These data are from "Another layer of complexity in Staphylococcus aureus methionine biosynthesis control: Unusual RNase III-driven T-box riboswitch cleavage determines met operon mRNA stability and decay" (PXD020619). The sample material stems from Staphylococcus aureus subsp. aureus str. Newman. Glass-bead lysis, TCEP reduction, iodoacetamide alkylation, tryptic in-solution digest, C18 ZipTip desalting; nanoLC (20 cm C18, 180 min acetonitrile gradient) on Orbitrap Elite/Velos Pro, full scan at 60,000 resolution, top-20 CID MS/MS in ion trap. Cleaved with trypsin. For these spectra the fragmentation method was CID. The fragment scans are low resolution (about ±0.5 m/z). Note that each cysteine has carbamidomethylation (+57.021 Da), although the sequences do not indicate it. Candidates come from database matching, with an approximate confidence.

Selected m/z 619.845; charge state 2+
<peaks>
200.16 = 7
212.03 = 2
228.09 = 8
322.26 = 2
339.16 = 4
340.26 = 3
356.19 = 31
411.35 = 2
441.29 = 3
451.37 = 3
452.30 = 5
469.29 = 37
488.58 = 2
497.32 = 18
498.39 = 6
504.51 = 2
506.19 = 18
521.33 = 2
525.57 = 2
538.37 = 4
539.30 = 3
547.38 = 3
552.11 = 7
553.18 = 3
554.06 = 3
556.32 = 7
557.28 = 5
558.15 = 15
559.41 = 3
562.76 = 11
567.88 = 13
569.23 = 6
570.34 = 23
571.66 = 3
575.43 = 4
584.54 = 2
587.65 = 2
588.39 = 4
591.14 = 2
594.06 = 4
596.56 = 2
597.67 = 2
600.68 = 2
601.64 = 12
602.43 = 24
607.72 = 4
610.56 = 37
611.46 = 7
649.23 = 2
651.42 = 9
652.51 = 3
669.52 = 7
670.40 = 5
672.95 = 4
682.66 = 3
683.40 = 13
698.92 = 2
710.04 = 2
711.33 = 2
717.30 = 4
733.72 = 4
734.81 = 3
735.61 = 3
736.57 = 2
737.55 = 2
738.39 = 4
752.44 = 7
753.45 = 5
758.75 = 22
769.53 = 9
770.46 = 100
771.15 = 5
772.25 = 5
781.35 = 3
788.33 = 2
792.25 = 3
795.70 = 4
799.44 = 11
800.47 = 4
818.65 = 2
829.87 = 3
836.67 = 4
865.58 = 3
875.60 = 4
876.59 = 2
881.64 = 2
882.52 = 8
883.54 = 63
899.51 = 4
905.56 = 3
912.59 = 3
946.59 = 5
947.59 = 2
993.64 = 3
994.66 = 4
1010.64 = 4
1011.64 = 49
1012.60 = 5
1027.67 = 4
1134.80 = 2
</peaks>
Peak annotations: 200.16 is a2 | 228.09 is b2 | 322.26 is y3-18 | 339.16 is b3-17 | 340.26 is y3 | 356.19 is b3 | 441.29 is a4 | 469.29 is y4 or b4 | 497.32 is y9-18^2 | 506.19 is y9^2 | 538.37 is b5-18 | 556.32 is b5 | 562.76 is y10^2 | 570.34 is y5 | 610.56 is parent-18^2 | 651.42 is b6-18 | 652.51 is b6-18 M+1 | 683.40 is y6 | 770.46 is y7 | 865.58 is y8-18 | 882.52 is b8-17 | 883.54 is y8 | 899.51 is b8 | 993.64 is y9-18 | 1010.64 is b9-17 | 1011.64 is y9 | 1012.60 is y9 M+1
Best hit: NLQISLTEQGK[+8.0142]
Certainty: 99%
Calculated monoisotopic mass: 1237.6758 Da | Explained intensity: 59% | Bond coverage: 7 of 10 | Source protein: HTH-type transcriptional regulator SarZ (sarZ, Q99RP3) | Protein positions: 93-103 | Taxon: Staphylococcus aureus | Neutral mass: 1237.675 Da | Order taken from the database: T7-E8, Q9-K11